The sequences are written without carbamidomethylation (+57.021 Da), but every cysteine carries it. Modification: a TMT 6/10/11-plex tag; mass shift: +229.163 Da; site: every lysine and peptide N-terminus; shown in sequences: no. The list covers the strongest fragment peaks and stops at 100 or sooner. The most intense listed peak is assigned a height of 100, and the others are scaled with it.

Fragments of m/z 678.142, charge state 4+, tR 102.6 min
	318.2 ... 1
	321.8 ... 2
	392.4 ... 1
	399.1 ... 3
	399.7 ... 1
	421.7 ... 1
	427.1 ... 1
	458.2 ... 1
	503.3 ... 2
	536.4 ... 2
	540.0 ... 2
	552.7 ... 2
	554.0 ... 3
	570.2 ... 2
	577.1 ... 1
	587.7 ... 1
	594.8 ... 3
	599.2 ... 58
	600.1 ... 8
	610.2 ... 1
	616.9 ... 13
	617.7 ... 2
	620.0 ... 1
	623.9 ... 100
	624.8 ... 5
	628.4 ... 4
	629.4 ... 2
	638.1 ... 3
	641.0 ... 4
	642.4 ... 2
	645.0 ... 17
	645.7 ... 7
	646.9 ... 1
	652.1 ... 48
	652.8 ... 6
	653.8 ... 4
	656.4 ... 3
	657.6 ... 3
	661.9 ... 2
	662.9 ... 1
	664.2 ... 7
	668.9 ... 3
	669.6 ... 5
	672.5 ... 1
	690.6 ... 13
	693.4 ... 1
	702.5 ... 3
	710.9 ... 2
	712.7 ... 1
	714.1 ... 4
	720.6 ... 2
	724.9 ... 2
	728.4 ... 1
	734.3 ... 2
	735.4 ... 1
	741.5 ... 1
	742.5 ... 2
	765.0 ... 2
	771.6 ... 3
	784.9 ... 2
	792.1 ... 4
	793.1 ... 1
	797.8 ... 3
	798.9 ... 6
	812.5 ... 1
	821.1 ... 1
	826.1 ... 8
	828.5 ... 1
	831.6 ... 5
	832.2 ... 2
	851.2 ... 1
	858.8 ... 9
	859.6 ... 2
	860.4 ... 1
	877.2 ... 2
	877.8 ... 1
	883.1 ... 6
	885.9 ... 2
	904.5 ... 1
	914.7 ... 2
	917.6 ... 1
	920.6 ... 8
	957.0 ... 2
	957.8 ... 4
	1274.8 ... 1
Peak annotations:
570.2 → y5
652.1 → b14³⁺
656.4 → a2
690.6 → b15³⁺
877.2 → b12²⁺
Best match: KPLPPLAVPQRPNSDAHDVIS (fairly high, 95%)
Modifications: only the fixed ones
Elemental formula: C116[13C]8H203N31[15N]2O34
Explained intensity: 15%
Cleavages seen: 4 of 20
Stretches of unproven order: K1-P12, N13-S14, H17-S21

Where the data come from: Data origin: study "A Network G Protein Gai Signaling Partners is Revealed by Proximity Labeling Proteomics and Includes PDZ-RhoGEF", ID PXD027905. Sample: Homo sapiens. Enzyme: trypsin. Fragmentation: CID; instrument: Orbitrap Fusion. MS2 resolution: low (0.5 m/z tolerance).